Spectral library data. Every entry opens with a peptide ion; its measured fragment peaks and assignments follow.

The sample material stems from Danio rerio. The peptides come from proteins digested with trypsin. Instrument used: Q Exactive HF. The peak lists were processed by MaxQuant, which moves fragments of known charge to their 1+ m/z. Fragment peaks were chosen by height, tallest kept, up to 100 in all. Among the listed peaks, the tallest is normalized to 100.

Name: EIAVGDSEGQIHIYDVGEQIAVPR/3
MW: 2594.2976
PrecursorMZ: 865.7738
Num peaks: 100
183.150 3
197.129 6 int(VP)
211.145 2
215.140 34 a2
215.206 2
225.124 4 b2-H2O
238.118 3
243.134 18 b2
256.130 3
261.156 5
268.166 6 int(AVP)
270.146 3
272.172 14 y2
274.123 3
296.161 16 b3-H2O
314.172 20 b3
327.170 3
332.195 3
341.221 3 int(IAVG)
349.152 3
351.205 4
367.234 6
369.215 9
371.242 4 y3
385.247 2 a4
395.230 3 b4-H2O
403.232 5
413.240 2 b4
442.279 7 y4
454.304 4
456.207 3
464.289 2
482.300 3
532.276 5
555.364 4 y5
623.356 6
645.364 4
655.305 3
683.419 4 y6
736.386 2
748.907 3 y13^2
765.380 2
774.401 4
801.416 3
805.419 2
810.419 14
812.457 2 y7
824.352 6
845.438 7
857.953 6
869.486 16 y8
891.474 7
892.475 10
916.477 11
923.432 2
937.438 10
942.480 6
953.474 3
962.509 7 y17^2
963.511 10
968.557 14 y9
987.512 12
994.467 2
1054.511 2 y19-H2O^2
1065.551 2
1071.533 7
1073.508 2
1083.037 5 y20-H2O^2
1083.567 15 y10
1088.560 20
1107.545 4
1109.578 22
1141.588 8 y21^2
1142.561 6
1168.586 2 y22-NH3^2
1170.593 4
1178.089 7
1181.616 23
1215.527 3
1216.547 2
1246.645 37 y11
1251.623 29
1277.711 3
1314.594 3
1356.676 3
1359.723 10 y12
1364.708 10
1380.725 4
1416.609 2
1465.748 3
1496.790 31 y13
1522.776 9
1609.858 4 y14
1625.807 10
1794.948 10 y16
1911.925 4
2011.029 22 y18
2126.047 9 y19
2183.078 100 y20
2353.189 24 y22
Est. probability: 99%

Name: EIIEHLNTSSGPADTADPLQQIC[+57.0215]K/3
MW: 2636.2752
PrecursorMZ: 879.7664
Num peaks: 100
181.098 2
183.150 2 int(PL-CO)
187.145 12
201.124 2
211.144 4 int(PL)
213.087 2 int(DP)
215.140 12 a2
217.065 4
217.085 3
228.170 2
243.135 4 b2
245.098 4
270.108 2 int(ADT-H2O)
284.125 8 int(PAD)
288.121 2 int(ADT)
289.130 2 y2-H2O
307.144 17 y2
339.204 3 int(PLQ)
341.146 5 int(GPAD)
367.159 4
385.136 2
420.229 6 y3
428.288 8
444.749 3
467.261 5 int(PLQQ)
488.238 2
499.320 2
504.192 3
531.263 4 y4-NH3
539.332 18
544.258 3
548.286 10 y4
569.238 2
571.236 5 int(PADTAD)
580.345 4 int(PLQQI)
582.288 2 b11-H2O^2
604.303 4 b5-H2O
622.320 6 b5
658.330 2
659.321 5 y5-NH3
676.344 11 y5
695.360 4
699.416 5
702.402 2
717.387 2 b6-H2O
735.402 9 b6
752.384 3
769.842 2
783.374 3 b15^2
789.425 4 y6
814.402 2
815.407 18
831.414 3
847.421 3
849.434 8 b7
870.429 4
886.484 100 y7
890.469 7
925.536 2
926.475 2
932.480 8 b8-H2O
934.474 3
950.500 10 b8
983.479 2
984.477 2 y8-NH3
1001.511 47 y8
1003.490 4
1011.473 3
1019.511 8 b9-H2O
1037.530 15 b9
1047.495 2
1072.547 20 y9
1087.483 2
1088.534 11
1106.552 8 b10-H2O
1124.581 9
1125.567 6
1145.551 3
1163.568 10 b11-H2O
1164.557 7 b11-NH3
1173.586 17 y10
1181.587 10 b11
1182.575 6
1253.604 5
1254.627 3 y23^2
1255.612 2
1288.618 11 y11
1289.639 5
1314.624 2
1349.669 5 b13
1352.664 3
1359.634 4 y12
1444.736 3
1464.676 2 b14
1512.721 10
1537.681 3
1751.799 3 b17
1752.787 4 b17+i
2336.348 2
2344.998 2
Est. probability: 99%

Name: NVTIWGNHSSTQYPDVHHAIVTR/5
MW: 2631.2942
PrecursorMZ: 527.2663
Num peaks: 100
185.165 7 int(IV-CO)
186.089 3
186.124 38 a2
187.108 3
187.145 32 int(TI-CO)
190.082 3
197.129 3 int(TI-H2O)
199.181 4
201.123 4 int(VT)
212.103 2 int(TQ-H2O)
213.087 8 int(PD)
213.160 4 int(IV)
214.120 13 b2
215.117 2
215.139 3 int(TI)
219.150 12
226.119 8
230.113 2 int(TQ)
237.134 5 int(VH)
242.150 6
243.109 7
247.145 9
249.124 3
258.142 5
260.197 7
276.159 4
297.156 6 b3-H2O
312.154 3 int(PDV)
315.164 4 b3
316.152 3
326.145 3
332.158 7
344.157 4
348.192 3
375.234 5 y3
398.169 7
410.239 5 b4-H2O
411.225 5 b4-NH3
412.267 6
415.194 35
417.247 8 y7^2
429.238 6
433.204 11
438.208 2
446.777 2
449.216 4 int(PDVH)
460.250 2
488.317 10 y4
495.217 2
510.292 5
542.264 3
558.274 3
559.357 22 y5
563.806 2 y10-H2O^2
582.256 2
586.274 4 int(PDVHH)
601.277 3
603.293 6
613.386 3
619.285 3
621.304 3
623.378 3
636.818 3
641.384 4
660.298 3
696.417 50 y6
698.282 4
698.411 3
699.291 9
704.334 2
705.330 4
738.450 2
742.381 4
748.421 3
753.328 2
754.377 3
770.386 2
776.406 7
788.348 2
812.381 2
833.480 8 y7
847.405 3 y15-NH3^2
857.390 2
866.426 4
875.402 14
893.411 6
898.378 8
932.546 21 y8
937.451 8
946.441 3
1047.563 3 y9
1047.578 11
1061.458 4
1144.625 100 y10
1223.559 27
1307.682 15 y11
1336.635 16
1516.808 2
2188.035 6 y19-NH3
2205.063 33 y19
Est. probability: 99%

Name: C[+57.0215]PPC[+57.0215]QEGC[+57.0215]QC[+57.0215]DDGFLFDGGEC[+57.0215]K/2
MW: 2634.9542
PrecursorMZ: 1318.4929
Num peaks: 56
186.077 3
204.087 14
228.133 3
237.127 5
258.109 13 int(QE)
274.093 6
289.097 30 int(C[+57.0215]Q)
289.133 5 y2-H2O
307.143 38 y2
315.131 13 int(QEG)
326.154 3
354.149 23
359.125 7
362.251 3
366.137 5
371.176 20
401.117 6
423.172 18
475.161 3 int(C[+57.0215]QEG)
486.188 16
493.209 14 y4
514.180 36
519.153 4 int(QC[+57.0215]DD)
531.210 10
550.228 87 y5
636.348 16
642.241 17
647.247 5 y6-H2O
665.256 100 y6
771.280 77
794.320 6 y7-H2O
812.324 96 y7
828.305 9
925.409 65 y8
973.886 3
1026.384 3
1072.491 12 y9
1075.537 4
1129.496 40 y10
1213.618 16
1244.533 21 y11
1286.625 4
1300.634 7
1359.562 25 y12
1519.589 40 y13
1522.571 5
1630.628 14 y14-NH3
1631.663 4
1647.671 4 y14
1807.699 4 y15
1846.682 4 y16-H2O
1864.728 21 y16
1865.677 15
1866.718 8
1867.747 4
1993.741 17 y17
Est. probability: 90%